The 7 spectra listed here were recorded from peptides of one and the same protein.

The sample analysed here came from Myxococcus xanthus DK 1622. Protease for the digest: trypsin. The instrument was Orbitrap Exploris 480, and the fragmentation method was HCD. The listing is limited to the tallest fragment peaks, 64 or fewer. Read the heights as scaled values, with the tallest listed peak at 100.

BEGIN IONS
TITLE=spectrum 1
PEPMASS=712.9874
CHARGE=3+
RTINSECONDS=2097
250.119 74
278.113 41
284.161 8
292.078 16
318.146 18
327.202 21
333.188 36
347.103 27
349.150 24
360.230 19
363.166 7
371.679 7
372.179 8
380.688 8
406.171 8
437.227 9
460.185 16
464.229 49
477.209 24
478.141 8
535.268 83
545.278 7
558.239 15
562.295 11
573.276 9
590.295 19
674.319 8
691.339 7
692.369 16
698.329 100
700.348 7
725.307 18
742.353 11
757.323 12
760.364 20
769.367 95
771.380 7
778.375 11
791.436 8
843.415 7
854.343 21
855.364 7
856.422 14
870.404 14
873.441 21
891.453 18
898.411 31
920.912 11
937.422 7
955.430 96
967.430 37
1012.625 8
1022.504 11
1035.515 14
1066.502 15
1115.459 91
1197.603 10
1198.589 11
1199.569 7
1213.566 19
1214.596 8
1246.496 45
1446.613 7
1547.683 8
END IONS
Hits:
#1 NYAGAITSLMC[Carbamidomethyl]GEAYAMSAR	99%
Identified fragments: y3 (333.19), y4 (464.23), y5 (535.27), y6 (698.33), y7 (769.37), y8 (898.41), y9 (955.43), y10 (1115.46), y10^2 (558.24), y11 (1246.50), y13 (1446.61), y14 (1547.68), b2 (278.11), b3 (349.15), b4 (406.17), b5 (477.21), b6 (590.30), b7 (691.34), b8 (778.38), b9 (891.45), b10 (1022.50), y9-H2O (937.42), b5-NH3 (460.19), b6-NH3 (573.28), b7-NH3 (674.32), b8-H2O (760.36), b9-H2O (873.44), a2 (250.12), a6 (562.30), int(MC[Carbamidomethyl]) (292.08), int(C[Carbamidomethyl]GE) (347.10), int(YAGA) (363.17), int(MC[Carbamidomethyl]GE) (478.14)

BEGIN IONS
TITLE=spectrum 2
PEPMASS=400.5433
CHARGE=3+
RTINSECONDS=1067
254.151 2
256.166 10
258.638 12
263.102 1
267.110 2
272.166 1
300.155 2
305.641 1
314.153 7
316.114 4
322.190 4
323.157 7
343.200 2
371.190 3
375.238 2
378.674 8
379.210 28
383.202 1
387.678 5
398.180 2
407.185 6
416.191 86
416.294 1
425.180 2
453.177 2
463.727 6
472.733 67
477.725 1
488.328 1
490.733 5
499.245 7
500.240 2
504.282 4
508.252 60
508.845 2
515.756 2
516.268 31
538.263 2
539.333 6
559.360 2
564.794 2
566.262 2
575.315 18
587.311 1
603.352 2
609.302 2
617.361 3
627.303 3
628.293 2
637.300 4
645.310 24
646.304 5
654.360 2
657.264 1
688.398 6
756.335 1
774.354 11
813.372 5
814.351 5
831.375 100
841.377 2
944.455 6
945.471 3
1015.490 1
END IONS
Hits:
#1 ALALGEEHGFR	99%
Identified fragments: y2 (322.19), y3 (379.21), y4 (516.27), y4^2 (258.64), y5 (645.31), y5^2 (323.16), y6 (774.35), y6^2 (387.68), y7 (831.38), y7^2 (416.19), y8 (944.46), y8^2 (472.73), y9 (1015.49), y9^2 (508.25), y10^2 (564.79), b3 (256.17), y4-NH3 (499.25), y5-H2O (627.30), y5-H2O^2 (314.15), y6-H2O^2 (378.67), y7-H2O (813.37), y7-NH3 (814.35), y7-H2O^2 (407.19), y8-H2O^2 (463.73), int(EH) (267.11), int(LGE) (300.16), int(GEE) (316.11), int(ALGE) (371.19), int(GEEH) (453.18)

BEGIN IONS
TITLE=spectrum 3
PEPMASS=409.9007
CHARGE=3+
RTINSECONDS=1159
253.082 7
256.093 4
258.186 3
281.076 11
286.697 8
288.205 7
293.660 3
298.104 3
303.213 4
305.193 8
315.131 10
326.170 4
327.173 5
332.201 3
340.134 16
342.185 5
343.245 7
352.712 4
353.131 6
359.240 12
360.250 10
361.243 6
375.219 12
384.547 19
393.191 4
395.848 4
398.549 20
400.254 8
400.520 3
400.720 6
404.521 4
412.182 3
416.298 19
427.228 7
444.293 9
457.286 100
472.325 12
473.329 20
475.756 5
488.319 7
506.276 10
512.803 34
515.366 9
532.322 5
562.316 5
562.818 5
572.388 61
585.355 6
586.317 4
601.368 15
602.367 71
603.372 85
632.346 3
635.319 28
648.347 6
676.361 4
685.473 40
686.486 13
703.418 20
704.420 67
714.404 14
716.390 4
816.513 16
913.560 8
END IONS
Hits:
#1 NAEPMLGVIRK	99%
Identified fragments: y2 (303.21), y3 (416.30), y4 (515.37), y4^2 (258.19), y5 (572.39), y5^2 (286.70), y6 (685.47), y6^2 (343.25), y7 (816.51), y8 (913.56), y8^2 (457.29), y8^3 (305.19), b3 (315.13), b4 (412.18), y9-H2O^2 (512.80), b3-NH3 (298.10), int(PML) (342.19)

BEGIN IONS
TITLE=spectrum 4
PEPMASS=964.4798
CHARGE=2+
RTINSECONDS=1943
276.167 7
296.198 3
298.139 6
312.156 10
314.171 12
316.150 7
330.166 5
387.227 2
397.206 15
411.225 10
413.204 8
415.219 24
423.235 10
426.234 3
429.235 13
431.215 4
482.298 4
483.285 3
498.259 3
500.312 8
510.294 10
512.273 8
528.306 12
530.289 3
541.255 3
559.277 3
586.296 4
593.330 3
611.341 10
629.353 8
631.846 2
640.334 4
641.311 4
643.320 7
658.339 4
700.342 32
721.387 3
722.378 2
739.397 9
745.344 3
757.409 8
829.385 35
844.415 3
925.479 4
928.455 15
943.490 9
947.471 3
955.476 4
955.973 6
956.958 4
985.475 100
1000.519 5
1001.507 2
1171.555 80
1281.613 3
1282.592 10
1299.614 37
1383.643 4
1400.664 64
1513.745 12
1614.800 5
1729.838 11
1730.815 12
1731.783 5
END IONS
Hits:
#1 VVDTLTQWGVEGGYFTR	99%
Identified fragments: y2 (276.17), y3 (423.24), y4 (586.30), y5 (643.32), y6 (700.34), y7 (829.39), y8 (928.46), y9 (985.48), y10 (1171.56), y11 (1299.61), y12 (1400.66), y13 (1513.75), y14 (1614.80), b3 (314.17), b4 (415.22), b5 (528.31), b6 (629.35), b7 (757.41), b8 (943.49), b9 (1000.52), y11-H2O (1281.61), y11-NH3 (1282.59), y11-H2O^2 (641.31), y12-NH3 (1383.64), b4-H2O (397.21), b5-H2O (510.29), b6-H2O (611.34), b7-H2O (739.40), b8-H2O (925.48), a4 (387.23), a5 (500.31), prec-H2O^2 (955.48), prec-NH3^2 (955.97), int(VDT-H2O) (298.14), int(DTL-H2O) (312.16), int(VDT) (316.15), int(DTL) (330.17), int(VDTL) (429.24), int(DTLT) (431.22)

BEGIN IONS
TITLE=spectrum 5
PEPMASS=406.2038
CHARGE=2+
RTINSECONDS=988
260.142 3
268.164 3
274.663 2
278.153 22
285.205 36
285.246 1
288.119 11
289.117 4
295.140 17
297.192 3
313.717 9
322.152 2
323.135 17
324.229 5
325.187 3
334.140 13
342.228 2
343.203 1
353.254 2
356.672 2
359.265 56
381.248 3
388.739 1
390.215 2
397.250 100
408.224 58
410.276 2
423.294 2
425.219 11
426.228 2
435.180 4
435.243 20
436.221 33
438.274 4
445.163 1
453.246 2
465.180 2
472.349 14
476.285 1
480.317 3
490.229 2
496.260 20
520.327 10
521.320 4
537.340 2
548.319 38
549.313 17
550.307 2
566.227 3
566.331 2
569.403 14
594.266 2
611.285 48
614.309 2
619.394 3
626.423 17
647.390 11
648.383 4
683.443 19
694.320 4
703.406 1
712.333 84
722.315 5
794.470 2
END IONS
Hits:
#1 VTDAFMK	99%
Identified fragments: y2 (278.15), y3 (425.22), y4 (496.26), y5 (611.29), y6 (712.33), y6^2 (356.67), y2-H2O (260.14), y6-H2O (694.32), int(TDA) (288.12), int(DAF) (334.14), int(DAFM) (465.18)
Likely interfering peptide: QGGPILVK [z=2] - y3 (359.27), b5 (453.25), y4 (472.35), b6 (566.33), y5 (569.40), y6 (626.42), y7 (683.44)

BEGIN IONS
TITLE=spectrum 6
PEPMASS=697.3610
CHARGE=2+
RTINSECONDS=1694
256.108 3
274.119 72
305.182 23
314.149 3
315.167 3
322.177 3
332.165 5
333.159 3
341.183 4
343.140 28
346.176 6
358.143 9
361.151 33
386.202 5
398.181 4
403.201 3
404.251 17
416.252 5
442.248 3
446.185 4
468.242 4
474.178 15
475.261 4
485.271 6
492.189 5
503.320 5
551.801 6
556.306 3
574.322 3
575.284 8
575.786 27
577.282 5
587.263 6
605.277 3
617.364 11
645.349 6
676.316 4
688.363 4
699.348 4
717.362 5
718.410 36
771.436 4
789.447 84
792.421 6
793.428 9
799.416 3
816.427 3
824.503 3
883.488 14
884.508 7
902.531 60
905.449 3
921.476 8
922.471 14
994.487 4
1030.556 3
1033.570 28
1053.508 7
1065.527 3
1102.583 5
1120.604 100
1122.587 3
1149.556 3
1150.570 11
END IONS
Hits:
#1 SWSMLATNVVASK	99%
Identified fragments: y3 (305.18), y4 (404.25), y5 (503.32), y6 (617.36), y7 (718.41), y8 (789.45), y9 (902.53), y10 (1033.57), y11 (1120.60), b2 (274.12), b3 (361.15), b4 (492.19), b5 (605.28), b6 (676.32), y8-H2O (771.44), y11-H2O (1102.58), y11-H2O^2 (551.80), b2-H2O (256.11), b3-H2O (343.14), b4-H2O (474.18), b5-H2O (587.26), a3 (333.16), a5 (577.28), prec-H2O^2 (688.36), int(TNV) (315.17), int(SML) (332.17), int(ATNV) (386.20), int(SMLA) (403.20)

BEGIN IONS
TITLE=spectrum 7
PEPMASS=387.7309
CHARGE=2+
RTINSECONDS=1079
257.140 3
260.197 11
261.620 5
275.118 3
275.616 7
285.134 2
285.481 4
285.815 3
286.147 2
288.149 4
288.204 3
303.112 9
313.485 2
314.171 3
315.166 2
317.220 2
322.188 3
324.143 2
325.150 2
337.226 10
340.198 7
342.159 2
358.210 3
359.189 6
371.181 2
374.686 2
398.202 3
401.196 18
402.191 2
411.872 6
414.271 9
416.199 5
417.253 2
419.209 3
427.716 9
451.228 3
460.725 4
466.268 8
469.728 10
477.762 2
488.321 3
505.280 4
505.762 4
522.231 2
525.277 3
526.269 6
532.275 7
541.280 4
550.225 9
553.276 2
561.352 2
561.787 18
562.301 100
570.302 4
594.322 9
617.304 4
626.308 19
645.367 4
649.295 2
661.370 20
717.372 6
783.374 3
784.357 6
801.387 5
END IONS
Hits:
#1 LVGGGMLK	98%
Identified fragments: y2 (260.20), y5 (505.28), y6 (562.30), y7 (661.37), int(GGGM) (303.11)

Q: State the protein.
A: Vitamin B12-dependent ribonucleotide reductase (MXAN_2925, Q1D887).

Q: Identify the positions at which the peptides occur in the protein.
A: SWSMLATNVVASK (74-86), VVDTLTQWGVEGGYFTR (108-124), VTDAFMK (298-304), NYAGAITSLMCGEAYAMSAR (464-483), NAEPMLGVIRK (497-507), ALALGEEHGFR (535-545), LVGGGMLK (581-588).

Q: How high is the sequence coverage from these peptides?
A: The peptides cover 87 of the 930 residues, i.e. 9%.